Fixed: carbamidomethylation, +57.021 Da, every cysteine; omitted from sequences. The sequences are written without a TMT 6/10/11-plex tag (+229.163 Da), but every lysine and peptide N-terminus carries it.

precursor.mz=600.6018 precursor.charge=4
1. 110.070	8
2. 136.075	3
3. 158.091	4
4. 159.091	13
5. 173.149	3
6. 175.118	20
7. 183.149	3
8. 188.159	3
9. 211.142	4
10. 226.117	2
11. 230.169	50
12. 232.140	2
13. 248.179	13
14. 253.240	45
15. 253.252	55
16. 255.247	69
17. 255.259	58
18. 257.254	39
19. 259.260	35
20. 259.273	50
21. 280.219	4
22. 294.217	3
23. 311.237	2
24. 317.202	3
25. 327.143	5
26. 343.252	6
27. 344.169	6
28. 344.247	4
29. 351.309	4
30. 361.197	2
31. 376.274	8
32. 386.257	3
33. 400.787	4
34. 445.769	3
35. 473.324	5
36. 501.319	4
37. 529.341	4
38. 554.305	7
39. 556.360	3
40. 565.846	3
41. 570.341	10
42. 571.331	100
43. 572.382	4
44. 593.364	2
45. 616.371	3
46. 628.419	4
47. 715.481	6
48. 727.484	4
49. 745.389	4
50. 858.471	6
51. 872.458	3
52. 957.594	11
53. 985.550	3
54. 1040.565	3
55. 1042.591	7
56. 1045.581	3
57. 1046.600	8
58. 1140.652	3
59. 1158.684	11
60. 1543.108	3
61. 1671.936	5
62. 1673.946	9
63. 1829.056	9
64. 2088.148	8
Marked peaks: y_1 at 175.118, y_2 at 361.197, y_4 at 571.331, y_7 at 1140.652, b_1++ at 294.217, b_2 at 715.481, b_4 at 957.594, b_6 at 1158.684, b_10 at 1829.056, y_1-NH3 at 158.091, y_2-NH3 at 344.169, y_4-NH3 at 554.305, internal TPK at 556.360, internal PKD at 570.341, Imm-W at 159.091, intact tag at 230.169
Likeliest peptide: KQIESNTPKDPLWR, probability 99%
Elemental formula: C100[13C]12H182N25[15N]3O29 | Monoisotopic mass: 2398.3941 Da | Precursor error: -6.7 ppm | Explained intensity: 33% | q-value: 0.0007 | Protein match: Phospholipase B-like (AM593_02106, A0A3R5SMZ5) | Residues: 78-91 | Precursor neutral mass: 2398.378 Da | Residues the ladder does not order: I3-E4, S5-N6, P8-D10, P11-L12

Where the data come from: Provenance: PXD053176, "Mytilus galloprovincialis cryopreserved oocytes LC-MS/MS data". The sample derives from Mytilus galloprovincialis. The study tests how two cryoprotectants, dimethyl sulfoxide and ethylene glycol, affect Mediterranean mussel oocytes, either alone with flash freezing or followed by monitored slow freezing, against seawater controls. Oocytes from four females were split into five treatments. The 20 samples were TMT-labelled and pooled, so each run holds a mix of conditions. Sample details: material: oocytes; multiplexed conditions: seawater control, DMSO 1.5 M, ethylene glycol 1.5 M, each cryoprotectant with flash freezing or monitored slow freezing; fraction: 7. Cleaved with trypsin. Measured on LTQ Orbitrap Elite.